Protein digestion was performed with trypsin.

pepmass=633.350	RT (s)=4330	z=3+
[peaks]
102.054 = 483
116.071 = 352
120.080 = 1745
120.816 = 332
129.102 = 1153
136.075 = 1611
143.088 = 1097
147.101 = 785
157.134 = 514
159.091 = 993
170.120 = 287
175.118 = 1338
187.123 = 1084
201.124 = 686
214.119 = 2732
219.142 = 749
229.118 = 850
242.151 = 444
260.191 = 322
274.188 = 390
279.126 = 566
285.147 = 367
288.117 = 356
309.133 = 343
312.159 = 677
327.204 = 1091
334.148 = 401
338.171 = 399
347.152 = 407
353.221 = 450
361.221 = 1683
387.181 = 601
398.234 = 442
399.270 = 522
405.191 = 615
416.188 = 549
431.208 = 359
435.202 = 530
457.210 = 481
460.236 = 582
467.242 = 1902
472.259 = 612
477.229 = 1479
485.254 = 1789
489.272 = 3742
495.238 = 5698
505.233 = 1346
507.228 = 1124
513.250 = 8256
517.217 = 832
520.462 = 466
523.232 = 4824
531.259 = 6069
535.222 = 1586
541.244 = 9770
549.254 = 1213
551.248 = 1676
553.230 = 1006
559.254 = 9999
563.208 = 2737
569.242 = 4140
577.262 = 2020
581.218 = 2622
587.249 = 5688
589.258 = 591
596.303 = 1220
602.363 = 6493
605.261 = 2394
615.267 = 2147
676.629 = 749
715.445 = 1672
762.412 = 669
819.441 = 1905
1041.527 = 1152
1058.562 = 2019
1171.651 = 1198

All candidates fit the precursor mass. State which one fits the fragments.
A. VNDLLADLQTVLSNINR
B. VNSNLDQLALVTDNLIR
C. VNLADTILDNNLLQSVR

Answer: C

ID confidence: 99%
Peak assignments: 175.118: y1 | 214.119: b2 | 274.188: y2 | 327.204: b3 | 361.221: y3 | 398.234: b4 | 472.259: y4-NH3 | 489.272: y4 | 596.303: b6-H2O | 602.363: y5 | 715.445: y6 | 1041.527: y9-NH3 | 1058.562: y9 | 1171.651: y10